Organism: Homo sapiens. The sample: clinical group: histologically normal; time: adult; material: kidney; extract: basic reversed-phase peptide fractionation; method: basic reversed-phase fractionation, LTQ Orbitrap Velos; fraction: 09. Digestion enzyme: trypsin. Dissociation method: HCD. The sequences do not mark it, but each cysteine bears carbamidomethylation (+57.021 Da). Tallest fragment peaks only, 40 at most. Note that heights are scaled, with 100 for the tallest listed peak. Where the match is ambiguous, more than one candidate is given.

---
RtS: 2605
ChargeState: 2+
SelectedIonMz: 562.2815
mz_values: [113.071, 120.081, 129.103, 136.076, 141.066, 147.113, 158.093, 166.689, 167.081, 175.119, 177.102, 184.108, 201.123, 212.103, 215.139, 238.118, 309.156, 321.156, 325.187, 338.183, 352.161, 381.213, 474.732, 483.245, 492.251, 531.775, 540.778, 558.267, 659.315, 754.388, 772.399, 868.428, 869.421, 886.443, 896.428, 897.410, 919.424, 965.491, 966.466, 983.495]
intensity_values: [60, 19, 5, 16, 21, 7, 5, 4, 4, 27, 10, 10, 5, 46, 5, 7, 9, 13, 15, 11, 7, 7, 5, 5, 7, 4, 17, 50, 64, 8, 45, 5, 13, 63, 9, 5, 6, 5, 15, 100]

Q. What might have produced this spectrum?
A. [+43.0058]-PPNLTGYYR
Probability: 99%
Alternative assignments: n/a

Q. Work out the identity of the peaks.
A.
983.495: y8+
659.315: y5+
886.443: y7+
113.071: a1+
558.267: y4+
212.103: internal PN
772.399: y6+
175.119: y1+
141.066: b1+
136.076: imm(Y)
325.187: internal PNL
966.466: y8-NH3+
321.156: y2-NH3+
869.421: y7-NH3+
338.183: y2+
184.108: internal PN-CO
754.388: y6-H2O+
238.118: b2+
492.251: y8++
352.161: b3+
868.428: y7-H2O+
158.093: y1-NH3+
483.245: y8-H2O++
215.139: internal LT
965.491: y8-H2O+

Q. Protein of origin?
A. Retinol-binding protein 5 (RBP5, P82980), residues 2 to 10.

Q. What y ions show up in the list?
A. y1, y2, y4, y5, y6, y7 and y8.

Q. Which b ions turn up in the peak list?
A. b1, b2 and b3.